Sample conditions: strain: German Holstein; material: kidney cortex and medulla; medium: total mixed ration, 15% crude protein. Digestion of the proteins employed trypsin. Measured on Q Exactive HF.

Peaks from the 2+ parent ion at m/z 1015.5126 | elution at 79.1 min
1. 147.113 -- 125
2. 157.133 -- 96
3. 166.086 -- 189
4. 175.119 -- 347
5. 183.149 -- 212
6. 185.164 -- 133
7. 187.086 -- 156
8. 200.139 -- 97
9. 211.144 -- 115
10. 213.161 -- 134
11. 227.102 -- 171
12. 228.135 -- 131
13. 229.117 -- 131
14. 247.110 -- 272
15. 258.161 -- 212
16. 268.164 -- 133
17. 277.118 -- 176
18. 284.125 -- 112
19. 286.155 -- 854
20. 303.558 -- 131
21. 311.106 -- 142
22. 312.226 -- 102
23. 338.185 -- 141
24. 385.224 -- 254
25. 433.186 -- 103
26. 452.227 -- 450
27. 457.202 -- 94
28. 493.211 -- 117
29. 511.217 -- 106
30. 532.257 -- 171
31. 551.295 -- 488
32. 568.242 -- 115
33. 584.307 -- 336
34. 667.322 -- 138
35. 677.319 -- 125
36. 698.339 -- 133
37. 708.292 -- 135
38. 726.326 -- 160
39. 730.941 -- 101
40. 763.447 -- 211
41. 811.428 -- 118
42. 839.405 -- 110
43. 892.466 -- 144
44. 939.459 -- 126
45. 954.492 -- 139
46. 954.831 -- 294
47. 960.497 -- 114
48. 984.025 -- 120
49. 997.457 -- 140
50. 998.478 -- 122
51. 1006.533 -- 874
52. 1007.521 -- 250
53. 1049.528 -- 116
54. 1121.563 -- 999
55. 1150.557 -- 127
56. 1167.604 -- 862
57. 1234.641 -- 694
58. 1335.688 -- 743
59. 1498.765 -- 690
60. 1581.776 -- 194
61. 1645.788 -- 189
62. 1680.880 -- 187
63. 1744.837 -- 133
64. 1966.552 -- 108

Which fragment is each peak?
175.119: y_1+ | 185.164: internal-LV-CO | 213.161: internal-LV | 229.117: internal-LD | 247.110: internal-VM(ox) | 258.161: a_2+ | 286.155: b_2+ | 311.106: internal-M(ox)Y | 312.226: internal-LVV | 338.185: y_2+ | 385.224: b_3+ | 452.227: y_3+ | 532.257: b_4+ | 551.295: y_4+ | 677.319: b_5-H2O+ | 763.447: y_6+ | 1006.533: y_9+ | 1121.563: y_10+ | 1234.641: y_11+ | 1335.688: y_12+ | 1498.765: y_13+ | 1645.788: y_14+ | 1744.837: y_15+

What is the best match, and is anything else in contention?
VWVM(ox)YTLDGGELVVNYR, 90%

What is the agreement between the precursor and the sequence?
Using the theoretical m/z of 1015.5062, one obtains an error of +6.3 ppm.

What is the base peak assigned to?
The ion at m/z 1121.563 is y_10+, corresponding to the last 10 residues (DGGELVVNYR), charge 1+.

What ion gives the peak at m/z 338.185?
For m/z 338.185, the assignment is y_2+: the last 2 residues (YR), charge 1+.